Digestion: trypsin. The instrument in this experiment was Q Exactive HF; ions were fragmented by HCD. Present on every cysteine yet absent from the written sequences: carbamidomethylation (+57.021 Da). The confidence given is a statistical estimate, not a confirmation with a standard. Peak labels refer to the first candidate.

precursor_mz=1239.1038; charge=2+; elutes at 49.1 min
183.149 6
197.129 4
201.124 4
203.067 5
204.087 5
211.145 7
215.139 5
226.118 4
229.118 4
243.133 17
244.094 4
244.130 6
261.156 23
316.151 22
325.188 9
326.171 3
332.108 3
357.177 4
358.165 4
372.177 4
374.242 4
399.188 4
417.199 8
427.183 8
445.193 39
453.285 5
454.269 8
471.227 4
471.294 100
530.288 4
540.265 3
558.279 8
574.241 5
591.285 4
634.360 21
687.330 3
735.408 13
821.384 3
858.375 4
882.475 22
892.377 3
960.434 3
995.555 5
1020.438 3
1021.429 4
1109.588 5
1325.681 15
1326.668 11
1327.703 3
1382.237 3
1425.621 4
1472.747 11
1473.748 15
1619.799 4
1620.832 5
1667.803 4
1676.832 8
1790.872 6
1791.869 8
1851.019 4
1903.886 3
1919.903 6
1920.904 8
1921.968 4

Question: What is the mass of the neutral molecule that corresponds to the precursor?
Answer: It is 2476.193 Da, since (m/z − 1.00728) × 2 gives that value.

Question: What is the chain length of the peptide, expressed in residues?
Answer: Number of residues: 21.

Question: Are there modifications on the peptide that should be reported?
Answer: No modification to report.

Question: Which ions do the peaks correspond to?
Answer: 261.156 y2+, 374.242 y3+, 471.294 y4+, 634.360 y5+, 735.408 y6+, 882.475 y7+, 995.555 y8+, 1109.588 y9+, 1325.681 y11+, 1472.747 y12+, 1619.799 y13+, 1676.832 y14+, 1790.872 y15+, 1919.903 y16+, 203.067 b2+, 316.151 b3+, 445.193 b4+, 558.279 b5+, 687.330 b6+, 858.375 b8+, 244.130 y2-NH3+, 453.285 y4-H2O+, 454.269 y4-NH3+, 427.183 b4-H2O+, 540.265 b5-H2O+, 417.199 a4+, 183.149 internal PL-CO, 201.124 internal DI-CO, 211.145 internal PL, 215.139 internal IE-CO, 229.118 internal DI, 243.133 internal IE, 244.094 internal EN, 325.188 internal PLN, 357.177 internal IEN, 372.177 internal EIE, 1473.748 y12+ isotope, 1791.869 y15+ isotope, 1920.904 y16+ isotope

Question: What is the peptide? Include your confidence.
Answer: SDIEIENGFFSENIFTYPLNK
How sure: 0.99
Also possible: none in contention

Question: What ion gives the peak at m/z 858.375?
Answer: The ion at m/z 858.375 is b8+, corresponding to the first 8 residues (SDIEIENG), charge 1+.

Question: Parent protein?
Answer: Complement factor H (CFH, A0A8D0X6H7), residues 449 to 469 (not unique: other genes encoding it, 26).

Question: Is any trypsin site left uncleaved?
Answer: No, none.